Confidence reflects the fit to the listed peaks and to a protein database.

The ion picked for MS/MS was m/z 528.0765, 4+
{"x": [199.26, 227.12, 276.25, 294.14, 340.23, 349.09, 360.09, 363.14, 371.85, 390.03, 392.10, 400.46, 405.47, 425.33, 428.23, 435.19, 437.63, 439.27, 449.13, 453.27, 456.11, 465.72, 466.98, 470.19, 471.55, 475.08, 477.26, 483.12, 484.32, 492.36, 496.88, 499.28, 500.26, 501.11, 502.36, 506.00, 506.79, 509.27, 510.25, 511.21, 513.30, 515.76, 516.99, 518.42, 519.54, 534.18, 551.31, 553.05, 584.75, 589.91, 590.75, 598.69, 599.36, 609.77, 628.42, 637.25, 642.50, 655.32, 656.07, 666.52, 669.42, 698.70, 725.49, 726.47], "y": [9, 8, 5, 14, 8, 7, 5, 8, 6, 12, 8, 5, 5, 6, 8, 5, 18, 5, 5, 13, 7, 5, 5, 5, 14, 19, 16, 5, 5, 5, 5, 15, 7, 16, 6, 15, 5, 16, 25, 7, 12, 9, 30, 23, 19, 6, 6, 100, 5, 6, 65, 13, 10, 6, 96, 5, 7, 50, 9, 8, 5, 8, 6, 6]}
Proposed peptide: LLLLGVAPNAAQLRPPRPGR, 90%
Mods: none
Molecular formula: C95H165N31O23
Monoisotopic mass: 2108.2695 Da
Share of listed intensity explained: 43%
Cleavages seen: 6 of 19
From protein: Bacterioferritin (bfr, B7TY17)
Position in protein: 62-81
Taxon: Acidithiobacillus caldus
Measured neutral mass: 2108.277 Da
Stretches of unproven order: A7-Q12, L13-R20
Ions assigned:
- 475.08: y8^2
- 501.11: y14^3
- 553.05: y16^3 +GV
- 590.75: y17^3 +L
- 628.42: y18^3 +L
- 227.12: b2 +LL
- 340.23: b3 +L
- 453.27: b4 +L
- 510.25: b5 +G
- 492.36: b5-18
- 199.26: a2
- 511.21: b5 isotope

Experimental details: The specimen is from Acidithiobacillus caldus. Experimental condition: strain: DSM 8584; genome: GCF_000175575.2; setting: axenic continuous culture, 38 °C; medium: Mackintosh basal salt medium with 5 mM potassium tetrathionate, pH 2.0. Proteolysis was carried out with trypsin. Fragmentation was carried out by CID, with LTQ Orbitrap Elite as the instrument. Fragment masses are of low resolution, good to about 0.5 m/z.